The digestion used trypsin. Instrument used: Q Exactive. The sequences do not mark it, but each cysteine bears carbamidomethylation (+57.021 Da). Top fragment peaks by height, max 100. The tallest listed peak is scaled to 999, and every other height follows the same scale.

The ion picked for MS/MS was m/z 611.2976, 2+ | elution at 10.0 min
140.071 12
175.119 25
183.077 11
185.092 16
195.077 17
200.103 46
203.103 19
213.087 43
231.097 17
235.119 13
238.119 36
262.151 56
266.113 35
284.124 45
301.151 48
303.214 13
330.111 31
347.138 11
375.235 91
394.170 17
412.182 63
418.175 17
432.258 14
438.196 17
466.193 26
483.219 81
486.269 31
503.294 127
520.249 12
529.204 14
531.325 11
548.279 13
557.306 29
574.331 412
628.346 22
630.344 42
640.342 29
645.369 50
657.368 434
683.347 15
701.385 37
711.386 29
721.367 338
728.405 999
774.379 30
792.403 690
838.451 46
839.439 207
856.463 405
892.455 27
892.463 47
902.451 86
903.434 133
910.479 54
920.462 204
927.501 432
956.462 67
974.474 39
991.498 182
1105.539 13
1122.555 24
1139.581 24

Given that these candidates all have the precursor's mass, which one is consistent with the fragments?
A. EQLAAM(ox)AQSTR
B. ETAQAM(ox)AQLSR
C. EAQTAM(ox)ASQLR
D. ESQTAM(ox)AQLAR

Choice B (ETAQAM(ox)AQLSR).

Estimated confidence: 0.99
Explained peaks:
y7-CH4SO	728.405
y7	792.403
y6-CH4SO	657.368
y9-CH4SO	927.501
y5	574.331
y8-CH4SO	856.463
y6	721.367
y8	920.462
y9	991.498
y8-NH3	903.434
y4	503.294
y3	375.235
y8-H2O	902.451
b5-H2O	483.219
b4-H2O	412.182
y2	262.151
internal TAQ	301.151
internal AQ	200.103
b3-H2O	284.124
b2-H2O	213.087
y9-NH3	974.474
y4-NH3	486.269
y5-NH3	557.306
y1	175.119
a2	203.103
b2	231.097
internal AQAM(ox)	418.175
internal QAM(ox)	347.138